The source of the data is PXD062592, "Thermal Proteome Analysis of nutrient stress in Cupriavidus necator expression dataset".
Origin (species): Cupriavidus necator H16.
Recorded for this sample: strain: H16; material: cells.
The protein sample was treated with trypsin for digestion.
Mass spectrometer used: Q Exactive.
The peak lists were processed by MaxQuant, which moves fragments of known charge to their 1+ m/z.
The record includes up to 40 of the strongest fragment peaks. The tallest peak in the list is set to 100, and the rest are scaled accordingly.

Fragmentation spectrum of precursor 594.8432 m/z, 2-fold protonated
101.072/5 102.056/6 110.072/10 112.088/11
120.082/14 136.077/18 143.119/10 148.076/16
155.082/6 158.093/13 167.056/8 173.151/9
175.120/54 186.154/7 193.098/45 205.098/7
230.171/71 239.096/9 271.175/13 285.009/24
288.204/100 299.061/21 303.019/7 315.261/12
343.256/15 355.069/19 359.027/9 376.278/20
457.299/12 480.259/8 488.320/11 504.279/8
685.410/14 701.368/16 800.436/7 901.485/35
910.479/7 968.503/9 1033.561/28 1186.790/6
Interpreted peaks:
175.120: y(1) +R
288.204: y(2) +I
504.279: y(4) +TD
343.256: b(1) +[+229.1629]-I
457.299: b(2) +N
685.410: b(4) +ID
901.485: b(6) +TD
158.093: y(1)-NH3
271.175: y(2)-NH3
315.261: a(1)
112.088: imm R-NH3
230.171: intact tag
Sequences that fit: {"[+229.1629]-INIDTDIR": 0.99}
Formula: C48[13C]4H90N13[15N]O17 | Precursor error: +0.5 ppm | Matched intensity: 50% | Bonds covered: 5 of 7 | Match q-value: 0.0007 | Protein match: Fructose-1,6-bisphosphate aldolase (fba, Q0KE54) | Taxon: Cupriavidus necator